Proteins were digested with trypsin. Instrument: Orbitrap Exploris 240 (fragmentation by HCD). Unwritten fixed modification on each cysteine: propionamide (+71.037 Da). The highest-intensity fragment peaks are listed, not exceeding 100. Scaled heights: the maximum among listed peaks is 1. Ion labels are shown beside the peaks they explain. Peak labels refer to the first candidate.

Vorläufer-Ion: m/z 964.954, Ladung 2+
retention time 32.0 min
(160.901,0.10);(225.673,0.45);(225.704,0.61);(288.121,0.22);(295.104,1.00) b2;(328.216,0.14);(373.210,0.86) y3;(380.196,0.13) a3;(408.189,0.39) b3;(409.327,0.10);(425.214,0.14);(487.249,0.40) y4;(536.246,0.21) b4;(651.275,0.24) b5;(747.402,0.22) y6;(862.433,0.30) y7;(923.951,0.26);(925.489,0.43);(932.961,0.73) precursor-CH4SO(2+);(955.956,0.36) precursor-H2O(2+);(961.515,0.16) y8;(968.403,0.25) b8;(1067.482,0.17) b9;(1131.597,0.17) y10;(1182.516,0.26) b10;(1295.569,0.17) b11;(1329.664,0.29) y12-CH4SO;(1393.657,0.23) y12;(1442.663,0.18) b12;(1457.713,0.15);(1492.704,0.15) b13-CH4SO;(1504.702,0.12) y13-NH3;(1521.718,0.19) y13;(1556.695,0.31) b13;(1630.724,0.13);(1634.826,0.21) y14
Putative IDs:
- (fo)-EHLQDM(ox)GLVDLFNPEK | good, 85%
Monoisotopic mass: 1927.8986 Da | Bonds covered: 11 of 15 | Measured neutral mass: 1927.893 Da | Order taken from the database: E1-H2, G7-L8, P14-K16